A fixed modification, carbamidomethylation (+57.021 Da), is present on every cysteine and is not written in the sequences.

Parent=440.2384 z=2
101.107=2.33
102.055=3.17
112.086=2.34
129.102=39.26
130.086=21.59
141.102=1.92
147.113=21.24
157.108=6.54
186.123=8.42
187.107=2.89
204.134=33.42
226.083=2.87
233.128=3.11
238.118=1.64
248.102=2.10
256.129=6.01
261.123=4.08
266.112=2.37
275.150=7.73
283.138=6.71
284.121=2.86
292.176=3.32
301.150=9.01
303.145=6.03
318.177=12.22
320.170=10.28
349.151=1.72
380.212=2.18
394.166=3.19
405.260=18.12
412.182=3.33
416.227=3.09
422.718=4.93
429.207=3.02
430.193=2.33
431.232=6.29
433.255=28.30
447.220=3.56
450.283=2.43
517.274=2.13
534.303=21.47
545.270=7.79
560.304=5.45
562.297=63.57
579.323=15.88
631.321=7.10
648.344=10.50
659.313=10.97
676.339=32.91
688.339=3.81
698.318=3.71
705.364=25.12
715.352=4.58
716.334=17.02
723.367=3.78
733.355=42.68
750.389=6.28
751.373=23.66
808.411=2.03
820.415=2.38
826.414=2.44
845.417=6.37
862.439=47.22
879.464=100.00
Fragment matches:
879.464	precursor
562.297	b4
733.355	b6
129.102	y1-H2O
204.134	y2
676.339	b5
433.255	b3
705.364	a6
130.086	y1-NH3
534.303	a4
147.113	y1
405.260	a3
716.334	b6-NH3
318.177	y3
659.313	b5-NH3
648.344	a5
320.170	b2
301.150	y3-NH3
186.123	y2-H2O
545.270	b4-NH3
431.232	precursor-H2O(2+)
303.145	b2-NH3
560.304	y5
715.352	b6-H2O
723.367	y6
447.220	y4
292.176	a2
102.055	E immonium
416.227	b3-NH3
429.207	y4-H2O
187.107	y2-NH3
112.086	R-NH3 immonium
101.107	K immonium
430.193	y4-NH3
Call: RYLENGK
Confidence: secure, 99%
Next best: none
Calculated mass: 878.4610 Da | Matched intensity: 76% | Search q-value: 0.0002 | Observed mass: 878.462 Da | Order not fixed by the main ion series: none

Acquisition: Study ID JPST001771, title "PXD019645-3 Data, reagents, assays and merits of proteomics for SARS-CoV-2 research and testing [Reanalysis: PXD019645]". Sample details: material: cells. The protease here was trypsin. Mass spectrometer: Orbitrap Fusion Lumos.